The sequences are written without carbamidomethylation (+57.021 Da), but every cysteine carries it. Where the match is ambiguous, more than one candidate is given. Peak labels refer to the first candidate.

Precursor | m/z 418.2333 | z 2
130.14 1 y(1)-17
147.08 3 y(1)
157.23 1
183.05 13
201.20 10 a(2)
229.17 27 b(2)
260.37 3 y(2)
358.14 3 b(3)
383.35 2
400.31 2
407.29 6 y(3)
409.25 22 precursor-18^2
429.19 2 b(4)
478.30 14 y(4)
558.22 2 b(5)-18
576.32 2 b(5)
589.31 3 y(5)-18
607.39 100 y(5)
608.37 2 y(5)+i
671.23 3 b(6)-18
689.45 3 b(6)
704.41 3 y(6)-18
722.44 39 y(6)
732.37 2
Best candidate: LDEAFIK (confident, 99%)
Modifications: none
Chemical formula: C39H62N8O12
Monoisotopic mass: 834.4487 Da
Mass error: +4.0 ppm
Matched intensity: 93%
Bonds covered: 6 of 6
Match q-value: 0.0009
Source protein: Carbohydrate-binding module family 50 protein (M408DRAFT_236138, A0A0C2X035)
Position in protein: 121-127
Precursor neutral mass: 834.452 Da

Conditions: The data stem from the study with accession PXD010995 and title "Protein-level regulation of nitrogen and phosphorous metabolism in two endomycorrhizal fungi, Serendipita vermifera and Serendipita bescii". Biological source: Serendipita vermifera MAFF 305830. Experimental condition: method: 2D LC-MS/MS, LTQ Orbitrap. The protein sample was treated with trypsin for digestion. Fragments were measured at unit resolution, so match them within 0.5 m/z.